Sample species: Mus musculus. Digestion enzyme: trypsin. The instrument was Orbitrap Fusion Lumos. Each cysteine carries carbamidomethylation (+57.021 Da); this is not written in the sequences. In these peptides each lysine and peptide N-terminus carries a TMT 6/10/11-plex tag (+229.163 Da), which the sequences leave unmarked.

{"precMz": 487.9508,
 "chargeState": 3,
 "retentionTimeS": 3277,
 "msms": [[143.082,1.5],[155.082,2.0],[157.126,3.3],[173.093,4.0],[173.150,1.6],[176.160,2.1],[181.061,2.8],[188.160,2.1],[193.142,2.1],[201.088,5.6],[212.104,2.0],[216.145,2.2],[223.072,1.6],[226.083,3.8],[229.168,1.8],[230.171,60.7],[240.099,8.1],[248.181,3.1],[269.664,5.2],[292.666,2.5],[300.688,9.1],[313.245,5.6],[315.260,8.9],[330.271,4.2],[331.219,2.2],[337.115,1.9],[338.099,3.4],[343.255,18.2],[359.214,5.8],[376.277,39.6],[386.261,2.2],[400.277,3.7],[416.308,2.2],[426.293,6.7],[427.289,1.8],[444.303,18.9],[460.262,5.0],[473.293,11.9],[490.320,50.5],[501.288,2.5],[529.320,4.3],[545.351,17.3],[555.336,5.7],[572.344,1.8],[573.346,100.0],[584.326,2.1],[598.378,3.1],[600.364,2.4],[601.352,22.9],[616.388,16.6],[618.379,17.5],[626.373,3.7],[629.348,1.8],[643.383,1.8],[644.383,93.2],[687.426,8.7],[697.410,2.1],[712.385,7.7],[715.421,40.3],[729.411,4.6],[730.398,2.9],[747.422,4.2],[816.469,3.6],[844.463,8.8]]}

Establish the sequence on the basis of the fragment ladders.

Charge 3+ and m/z 487.9508 put the neutral mass of the precursor at 1460.831 Da.

Reading from the C-terminal end, the y series starts at water plus a proton (19.018):
y1 376.277: +357.259 = K(+229.16)
y2 490.320: +114.043 = N
y3 618.379: +128.059 = Q
y4 747.422: +129.043 = E
How far from the last y ion to MH+? 714.42 = a gap, not read here

b fragments, read from the N-terminus, starting with one proton (1.007):
b1 343.255: +342.248 = L/I with the terminal +229.16
b2 444.303: +101.048 = T
b3 573.346: +129.043 = E
b4 644.383: +71.037 = A
b5 715.421: +71.038 = A
b6 844.463: +129.042 = E
Last b ion to MH+ minus water: 599.36 = a gap, not read here

matched_peptide = LTEAAEQNK; calculated_mass = 1460.824 Da. The ladders do not distinguish L from I.

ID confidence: 99%
Ions assigned: [(376.277, "y1"), (490.320, "y2"), (618.379, "y3"), (747.422, "y4"), (343.255, "b1"), (444.303, "b2"), (573.346, "b3"), (644.383, "b4"), (715.421, "b5"), (844.463, "b6"), (473.293, "y2-17"), (600.364, "y3-18"), (601.352, "y3-17"), (729.411, "y4-18"), (730.398, "y4-17"), (426.293, "b2-18"), (555.336, "b3-18"), (626.373, "b4-18"), (697.410, "b5-18"), (315.260, "a1"), (416.308, "a2"), (545.351, "a3"), (616.388, "a4"), (687.426, "a5"), (816.469, "a6"), (143.082, "int(AA)"), (173.093, "int(EA-28)"), (201.088, "int(EA)"), (230.171, "whole tag")]